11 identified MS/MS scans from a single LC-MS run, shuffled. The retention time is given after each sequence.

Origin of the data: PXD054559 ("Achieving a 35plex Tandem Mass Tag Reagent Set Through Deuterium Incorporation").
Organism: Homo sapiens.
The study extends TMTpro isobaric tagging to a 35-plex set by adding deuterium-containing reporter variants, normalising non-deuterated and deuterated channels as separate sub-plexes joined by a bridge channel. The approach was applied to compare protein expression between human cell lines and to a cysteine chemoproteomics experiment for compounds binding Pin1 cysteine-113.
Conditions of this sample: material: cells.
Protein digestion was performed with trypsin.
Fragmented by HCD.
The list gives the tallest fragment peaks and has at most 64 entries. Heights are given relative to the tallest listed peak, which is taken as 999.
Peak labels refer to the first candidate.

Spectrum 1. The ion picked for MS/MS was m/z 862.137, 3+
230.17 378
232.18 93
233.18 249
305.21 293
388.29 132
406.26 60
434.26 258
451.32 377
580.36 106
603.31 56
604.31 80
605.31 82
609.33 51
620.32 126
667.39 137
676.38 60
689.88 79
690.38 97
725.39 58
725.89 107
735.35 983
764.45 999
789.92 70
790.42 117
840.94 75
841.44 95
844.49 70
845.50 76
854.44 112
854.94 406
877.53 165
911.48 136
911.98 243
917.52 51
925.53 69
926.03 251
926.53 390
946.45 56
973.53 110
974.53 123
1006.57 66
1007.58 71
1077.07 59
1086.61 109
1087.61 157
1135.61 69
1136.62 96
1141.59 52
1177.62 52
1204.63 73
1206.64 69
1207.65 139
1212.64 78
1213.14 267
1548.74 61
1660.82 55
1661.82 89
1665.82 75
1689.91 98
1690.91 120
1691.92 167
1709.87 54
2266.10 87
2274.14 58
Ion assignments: intact tag at 305.21 | a1 at 406.26 | b1 at 434.26 | y1 at 451.32 | y2 at 580.36 | b3 at 620.32 | y3 at 667.39 | b7^2+ at 689.88 | b7^2+ isotope at 690.38 | b8^2+ at 725.39 | b4 at 735.35 | y4 at 764.45 | b9^2+ at 789.92 | b9^2+ isotope at 790.42 | PNK(tmtpro)AE internal at 844.49 | PNK(tmtpro)AE internal isotope at 845.50 | b10^2+ at 854.44 | y5 at 877.53 | y11^2+ at 925.53 | b6 at 946.45 | PNK(tmtpro)AEE internal at 973.53 | y12-17^2+ at 974.53 | y6 at 1006.57 | y6 isotope at 1007.58 | y7 at 1135.61 | y7 isotope at 1136.62
Putative IDs:
1) (tmtpro)-EGEDPNK(tmtpro)AEELPSEK(tmtpro) [0.99]
Eluted at 30.9 min

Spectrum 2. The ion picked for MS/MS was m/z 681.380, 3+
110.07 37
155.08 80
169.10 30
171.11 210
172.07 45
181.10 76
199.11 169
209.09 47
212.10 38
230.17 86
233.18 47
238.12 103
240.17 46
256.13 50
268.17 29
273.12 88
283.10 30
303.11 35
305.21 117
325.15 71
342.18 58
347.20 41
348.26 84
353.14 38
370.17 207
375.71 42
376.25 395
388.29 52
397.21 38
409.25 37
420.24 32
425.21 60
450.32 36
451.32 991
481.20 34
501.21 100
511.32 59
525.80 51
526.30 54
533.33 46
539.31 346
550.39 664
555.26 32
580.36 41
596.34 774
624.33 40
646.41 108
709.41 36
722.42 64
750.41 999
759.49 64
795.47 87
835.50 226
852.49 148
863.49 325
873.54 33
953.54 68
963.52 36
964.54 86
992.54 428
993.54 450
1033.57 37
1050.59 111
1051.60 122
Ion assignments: GP internal at 155.08 | GI internal at 171.11 | GN internal at 172.07 | PT-18 internal at 181.10 | PT internal at 199.11 | GPG internal at 212.10 | PTG-18 internal at 238.12 | PTG internal at 256.13 | PGI internal at 268.17 | TGN internal at 273.12 | GNM internal at 303.11 | intact tag at 305.21 | a1 at 348.26 | PTGN internal at 370.17 | b1 at 376.25 | PGIE internal at 397.21 | y1 at 451.32 | PTGNM internal at 501.21 | a2 at 511.32 | y7^2+ at 525.80 | y7^2+ isotope at 526.30 | b2 at 539.31 | y2 at 550.39 | b3 at 596.34 | a5 at 722.42 | b5 at 750.41 | y4 at 795.47 | a6 at 835.50 | y5 at 852.49 | b6 at 863.49 | y6 at 953.54 | a7 at 964.54 | b7 at 992.54 | b7 isotope at 993.54 | y7-17 at 1033.57 | y7 at 1050.59 | y7 isotope at 1051.60
Putative IDs:
1) (tmtpro)-AYGPGIEPTGNMVK(tmtpro) [0.99]
Eluted at 49.8 min

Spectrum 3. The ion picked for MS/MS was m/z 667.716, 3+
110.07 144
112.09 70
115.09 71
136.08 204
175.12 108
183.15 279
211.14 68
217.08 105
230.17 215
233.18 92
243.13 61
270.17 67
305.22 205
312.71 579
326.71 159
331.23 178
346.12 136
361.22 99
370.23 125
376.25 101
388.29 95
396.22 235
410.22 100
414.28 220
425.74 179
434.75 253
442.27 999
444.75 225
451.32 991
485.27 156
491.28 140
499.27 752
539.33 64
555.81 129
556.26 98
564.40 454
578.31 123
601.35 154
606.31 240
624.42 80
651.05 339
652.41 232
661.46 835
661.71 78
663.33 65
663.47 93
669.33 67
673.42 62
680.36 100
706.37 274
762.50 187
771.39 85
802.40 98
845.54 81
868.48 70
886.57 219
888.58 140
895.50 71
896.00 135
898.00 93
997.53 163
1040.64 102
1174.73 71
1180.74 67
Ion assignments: imm. H at 110.07 | PI-28 internal at 183.15 | PI internal at 211.14 | SE internal at 217.08 | EL internal at 243.13 | b2^2+ at 270.17 | intact tag at 305.22 | b3^2+ at 326.71 | y3^2+ at 331.23 | SEE internal at 346.12 | b4-18^2+ at 361.22 | b4^2+ at 370.23 | a1 at 414.28 | b5-18^2+ at 425.74 | b5^2+ at 434.75 | b1 at 442.27 | y1 at 451.32 | b6^2+ at 499.27 | b2 at 539.33 | b7^2+ at 555.81 | PISEE internal at 556.26 | y2 at 564.40 | a3 at 624.42 | b3 at 652.41 | y3 at 661.46 | y4 at 762.50 | b5 at 868.48 | b6 at 997.53
Putative IDs:
1) (tmtpro)-HPISEELETPIK(tmtpro) [0.90]
Eluted at 43.9 min

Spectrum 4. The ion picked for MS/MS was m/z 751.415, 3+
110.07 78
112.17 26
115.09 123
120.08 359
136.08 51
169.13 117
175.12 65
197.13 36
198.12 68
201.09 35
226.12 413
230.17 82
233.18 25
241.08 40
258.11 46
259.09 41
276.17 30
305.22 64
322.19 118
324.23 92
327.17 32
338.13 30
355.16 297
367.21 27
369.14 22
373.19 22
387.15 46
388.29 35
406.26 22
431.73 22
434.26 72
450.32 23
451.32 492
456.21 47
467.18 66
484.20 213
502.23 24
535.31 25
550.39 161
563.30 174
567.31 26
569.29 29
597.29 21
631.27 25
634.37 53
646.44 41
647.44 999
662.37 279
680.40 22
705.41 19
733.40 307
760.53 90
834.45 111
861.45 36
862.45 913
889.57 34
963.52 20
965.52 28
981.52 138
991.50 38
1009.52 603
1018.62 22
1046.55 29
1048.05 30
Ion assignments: imm. F at 120.08 | PV-28 internal at 169.13 | PV internal at 197.13 | PQ-28 internal at 198.12 | AE internal at 201.09 | PQ internal at 226.12 | EE-18 internal at 241.08 | QE internal at 258.11 | EE internal at 259.09 | intact tag at 305.22 | y3^2+ at 324.23 | PQE internal at 355.16 | QEE-18 internal at 369.14 | FPQ internal at 373.19 | QEE internal at 387.15 | a1 at 406.26 | b1 at 434.26 | y1 at 451.32 | PQEE internal at 484.20 | EFPQ internal at 502.23 | a2 at 535.31 | y2 at 550.39 | b2 at 563.30 | PQEEL internal at 597.29 | a3 at 634.37 | y3 at 647.44 | b3 at 662.37 | a4 at 705.41 | b4 at 733.40 | y4 at 760.53 | a5 at 834.45 | b5 at 862.45 | y5 at 889.57 | a6 at 981.52 | b6-18 at 991.50 | b6 at 1009.52 | y6 at 1018.62
Putative IDs:
1) (tmtpro)-EEVAEFPQEELPVK(tmtpro) [0.99]
Eluted at 66.9 min

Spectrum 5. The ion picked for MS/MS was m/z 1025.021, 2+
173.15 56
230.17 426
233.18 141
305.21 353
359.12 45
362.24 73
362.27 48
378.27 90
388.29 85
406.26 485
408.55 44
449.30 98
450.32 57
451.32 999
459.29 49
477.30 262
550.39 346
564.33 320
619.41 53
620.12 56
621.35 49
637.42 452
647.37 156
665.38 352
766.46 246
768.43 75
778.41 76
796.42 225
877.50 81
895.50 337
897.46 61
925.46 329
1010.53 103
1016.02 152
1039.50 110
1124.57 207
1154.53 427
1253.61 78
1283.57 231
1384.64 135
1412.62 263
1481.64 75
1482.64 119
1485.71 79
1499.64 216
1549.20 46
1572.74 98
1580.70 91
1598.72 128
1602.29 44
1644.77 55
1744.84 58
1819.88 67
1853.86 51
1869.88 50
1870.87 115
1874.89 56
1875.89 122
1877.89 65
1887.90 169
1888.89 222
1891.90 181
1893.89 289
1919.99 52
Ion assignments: intact tag at 305.21 | END internal at 359.12 | a1 at 378.27 | b1 at 406.26 | a2 at 449.30 | y1 at 451.32 | b2-18 at 459.29 | b2 at 477.30 | y2 at 550.39 | b3 at 564.33 | y3-18 at 619.41 | y3 at 637.42 | b4-18 at 647.37 | b4 at 665.38 | y4 at 766.46 | a5 at 768.43 | b5-18 at 778.41 | b5 at 796.42 | y5-18 at 877.50 | y5 at 895.50 | a6 at 897.46 | b6 at 925.46 | y6 at 1010.53 | p-18^2+ at 1016.02 | b7 at 1039.50 | y7 at 1124.57 | b8 at 1154.53 | y8 at 1253.61 | b9 at 1283.57 | b10 at 1412.62 | b11-18 at 1481.64 | b11-18 isotope at 1482.64 | y10 at 1485.71 | b11 at 1499.64 | y11 at 1572.74 | b12-18 at 1580.70 | b12 at 1598.72
Putative IDs:
1) (tmtpro)-TASTMENDEESVK(tmtpro) [0.99]
Eluted at 24.2 min

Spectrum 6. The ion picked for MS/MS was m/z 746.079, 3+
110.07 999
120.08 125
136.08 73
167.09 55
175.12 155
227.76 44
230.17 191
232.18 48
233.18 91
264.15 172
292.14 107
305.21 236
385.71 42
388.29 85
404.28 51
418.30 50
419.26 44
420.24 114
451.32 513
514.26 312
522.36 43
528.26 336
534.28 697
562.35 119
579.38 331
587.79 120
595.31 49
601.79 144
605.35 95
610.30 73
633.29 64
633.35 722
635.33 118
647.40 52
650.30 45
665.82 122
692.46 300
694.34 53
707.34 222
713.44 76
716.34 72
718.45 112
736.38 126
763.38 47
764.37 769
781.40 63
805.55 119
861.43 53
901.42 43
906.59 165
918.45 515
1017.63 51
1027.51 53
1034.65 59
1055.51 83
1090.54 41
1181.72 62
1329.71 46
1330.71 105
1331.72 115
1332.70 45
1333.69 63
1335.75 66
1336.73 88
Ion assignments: imm. H at 110.07 | imm. F at 120.08 | PGH internal at 292.14 | intact tag at 305.21 | b1 at 420.24 | y1 at 451.32 | b7^2+ at 528.26 | b2 at 534.28 | y2-17 at 562.35 | y2 at 579.38 | b8^2+ at 601.79 | b3 at 635.33 | b9^2+ at 665.82 | y3 at 692.46 | b10-18^2+ at 707.34 | b10^2+ at 716.34 | a4 at 736.38 | b4 at 764.37 | y4 at 805.55 | b5 at 861.43 | b6-17 at 901.42 | y5 at 906.59 | b6 at 918.45 | y6-17 at 1017.63 | a7 at 1027.51 | y6 at 1034.65 | b7 at 1055.51 | y7 at 1181.72
Putative IDs:
1) (tmtpro)-DNTEPGHFQTLLQK(tmtpro) [0.99]
Eluted at 49.6 min

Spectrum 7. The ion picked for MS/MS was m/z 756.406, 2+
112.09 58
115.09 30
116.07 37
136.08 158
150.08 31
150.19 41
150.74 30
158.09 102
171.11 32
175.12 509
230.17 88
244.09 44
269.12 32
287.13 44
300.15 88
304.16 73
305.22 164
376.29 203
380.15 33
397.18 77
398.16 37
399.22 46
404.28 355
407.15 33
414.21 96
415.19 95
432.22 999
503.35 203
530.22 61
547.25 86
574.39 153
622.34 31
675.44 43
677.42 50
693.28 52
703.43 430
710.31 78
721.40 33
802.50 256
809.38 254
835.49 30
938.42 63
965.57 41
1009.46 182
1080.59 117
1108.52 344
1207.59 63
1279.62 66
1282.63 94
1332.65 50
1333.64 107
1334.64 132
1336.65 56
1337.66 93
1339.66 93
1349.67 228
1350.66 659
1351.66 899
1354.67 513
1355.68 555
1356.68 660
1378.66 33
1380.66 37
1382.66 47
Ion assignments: imm. R-17 at 112.09 | imm. Y at 136.08 | y1-17 at 158.09 | VA internal at 171.11 | y1 at 175.12 | DQ internal at 244.09 | y2-17 at 287.13 | VAE internal at 300.15 | y2 at 304.16 | intact tag at 305.22 | a1 at 376.29 | VAEV internal at 399.22 | b1 at 404.28 | YDQ internal at 407.15 | y3-18 at 414.21 | y3-17 at 415.19 | y3 at 432.22 | b2 at 503.35 | y4-17 at 530.22 | y4 at 547.25 | b3 at 574.39 | a4 at 675.44 | y5-17 at 693.28 | b4 at 703.43 | y5 at 710.31 | b5 at 802.50 | y6 at 809.38 | y7 at 938.42 | b6 at 965.57 | y8 at 1009.46 | b7 at 1080.59 | y9 at 1108.52
Putative IDs:
1) (tmtpro)-VVAEVYDQER [0.99]
Eluted at 33.6 min

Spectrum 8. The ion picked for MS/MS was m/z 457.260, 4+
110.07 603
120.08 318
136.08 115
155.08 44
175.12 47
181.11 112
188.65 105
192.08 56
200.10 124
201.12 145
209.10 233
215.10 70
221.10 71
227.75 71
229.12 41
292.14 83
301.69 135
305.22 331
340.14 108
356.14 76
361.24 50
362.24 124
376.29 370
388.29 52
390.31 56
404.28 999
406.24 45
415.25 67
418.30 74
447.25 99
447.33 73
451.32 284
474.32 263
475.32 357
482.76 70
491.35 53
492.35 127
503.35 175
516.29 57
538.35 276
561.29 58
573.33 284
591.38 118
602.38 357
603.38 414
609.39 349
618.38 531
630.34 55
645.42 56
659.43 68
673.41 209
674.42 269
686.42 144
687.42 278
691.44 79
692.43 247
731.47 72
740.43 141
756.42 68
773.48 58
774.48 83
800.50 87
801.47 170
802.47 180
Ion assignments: imm. H at 110.07 | intact tag at 305.22 | MAH internal at 340.14 | AHM(ox) internal at 356.14 | a1 at 376.29 | b1 at 404.28 | y5-64^2+ at 415.25 | y5^2+ at 447.25 | y1 at 451.32 | y6^2+ at 482.76 | b2 at 503.35 | y2 at 538.35 | y3-18 at 591.38 | y3 at 609.39 | b3 at 618.38 | y4-64 at 692.43 | b4 at 731.47 | y4 at 756.42
Putative IDs:
1) (tmtpro)-VVDLMAHM(ox)ASK(tmtpro) [0.90]
2) (tmtpro)-VVDLM(ox)AHMASK(tmtpro) [0.10]
Eluted at 72.9 min

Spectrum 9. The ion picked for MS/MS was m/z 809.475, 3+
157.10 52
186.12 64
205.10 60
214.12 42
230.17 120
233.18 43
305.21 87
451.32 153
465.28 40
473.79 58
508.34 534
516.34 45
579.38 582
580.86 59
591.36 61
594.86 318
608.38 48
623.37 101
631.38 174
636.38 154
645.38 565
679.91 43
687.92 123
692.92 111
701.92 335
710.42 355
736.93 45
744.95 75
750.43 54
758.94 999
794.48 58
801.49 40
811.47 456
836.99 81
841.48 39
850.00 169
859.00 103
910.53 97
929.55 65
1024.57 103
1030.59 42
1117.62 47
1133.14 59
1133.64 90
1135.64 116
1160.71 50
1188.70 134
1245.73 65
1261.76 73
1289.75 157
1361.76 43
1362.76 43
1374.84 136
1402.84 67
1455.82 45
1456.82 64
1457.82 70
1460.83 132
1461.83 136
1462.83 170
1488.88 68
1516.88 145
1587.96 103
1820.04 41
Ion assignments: NV-28 internal at 186.12 | NV internal at 214.12 | intact tag at 305.21 | y1 at 451.32 | b5-17^2+ at 465.28 | b5^2+ at 473.79 | y2 at 508.34 | y3 at 579.38 | b2-17 at 591.36 | b7^2+ at 594.86 | b2 at 608.38 | b8-18^2+ at 636.38 | b8^2+ at 645.38 | b9-18^2+ at 692.92 | b9^2+ at 701.92 | y4 at 710.42 | b10-17^2+ at 750.43 | b10^2+ at 758.94 | b4-17 at 801.49 | y5 at 811.47 | b12-18^2+ at 850.00 | b12^2+ at 859.00 | y6 at 910.53 | b5-17 at 929.55 | y7 at 1024.57 | a7 at 1160.71 | b7 at 1188.70 | a8 at 1261.76 | b8 at 1289.75 | a9 at 1374.84 | b9 at 1402.84 | y11-18 at 1462.83 | a10 at 1488.88 | b10 at 1516.88
Putative IDs:
1) (tmtpro)-FRPLQLETINVTMAGK(tmtpro) [0.99]
Eluted at 80.9 min

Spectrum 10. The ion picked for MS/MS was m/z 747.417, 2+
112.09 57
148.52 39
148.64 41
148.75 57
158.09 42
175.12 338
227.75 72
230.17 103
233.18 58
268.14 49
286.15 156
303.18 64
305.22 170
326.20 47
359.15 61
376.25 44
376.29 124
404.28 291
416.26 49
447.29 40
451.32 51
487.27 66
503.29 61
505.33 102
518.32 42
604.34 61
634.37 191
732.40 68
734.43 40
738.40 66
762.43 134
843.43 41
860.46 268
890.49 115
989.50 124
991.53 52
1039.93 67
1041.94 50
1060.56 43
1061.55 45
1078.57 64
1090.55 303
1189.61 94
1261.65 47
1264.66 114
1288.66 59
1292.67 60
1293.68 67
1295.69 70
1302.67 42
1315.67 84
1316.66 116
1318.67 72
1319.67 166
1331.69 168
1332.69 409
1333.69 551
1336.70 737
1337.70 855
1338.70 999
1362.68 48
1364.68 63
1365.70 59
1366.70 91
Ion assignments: imm. R-17 at 112.09 | y1-17 at 158.09 | y1 at 175.12 | y2-17 at 286.15 | y2 at 303.18 | intact tag at 305.22 | TEQ internal at 359.15 | a1 at 376.29 | b1 at 404.28 | y3 at 416.26 | y4 at 503.29 | b2 at 505.33 | y5 at 604.34 | b3 at 634.37 | y6 at 732.40 | a4 at 734.43 | p-18^2+ at 738.40 | b4 at 762.43 | y7-17 at 843.43 | y7 at 860.46 | b5 at 890.49 | y8 at 989.50 | b6 at 991.53 | b7-18 at 1060.56 | b7-17 at 1061.55 | b7 at 1078.57 | y9 at 1090.55
Putative IDs:
1) (tmtpro)-VTEQQTSIQR [0.99]
Eluted at 14.8 min

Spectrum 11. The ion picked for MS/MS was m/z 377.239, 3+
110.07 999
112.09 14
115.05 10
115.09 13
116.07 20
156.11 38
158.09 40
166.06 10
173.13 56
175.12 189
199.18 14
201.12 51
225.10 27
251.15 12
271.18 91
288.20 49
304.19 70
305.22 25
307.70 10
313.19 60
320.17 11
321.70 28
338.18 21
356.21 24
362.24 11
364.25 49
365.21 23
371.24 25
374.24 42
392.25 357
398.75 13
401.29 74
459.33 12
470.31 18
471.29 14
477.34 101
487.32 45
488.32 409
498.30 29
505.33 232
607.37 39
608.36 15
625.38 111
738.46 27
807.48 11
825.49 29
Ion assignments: imm. H at 110.07 | imm. R-17 at 112.09 | y1-17 at 158.09 | SI-28 internal at 173.13 | y1 at 175.12 | SI internal at 201.12 | HS internal at 225.10 | LH internal at 251.15 | y2-17 at 271.18 | y2 at 288.20 | y5-18^2+ at 304.19 | intact tag at 305.22 | y5^2+ at 313.19 | LHS-18 internal at 320.17 | b3^2+ at 321.70 | LHS internal at 338.18 | b4-18^2+ at 356.21 | a1 at 364.25 | b4^2+ at 365.21 | p-18^3+ at 371.24 | b1 at 392.25 | y3 at 401.29 | y4-18 at 470.31 | y4-17 at 471.29 | a2 at 477.34 | b2-18 at 487.32 | y4 at 488.32 | b2 at 505.33 | y5-18 at 607.37 | y5 at 625.38 | y6 at 738.46
Putative IDs:
1) (tmtpro)-SLHSIIR [0.99]
Eluted at 23.6 min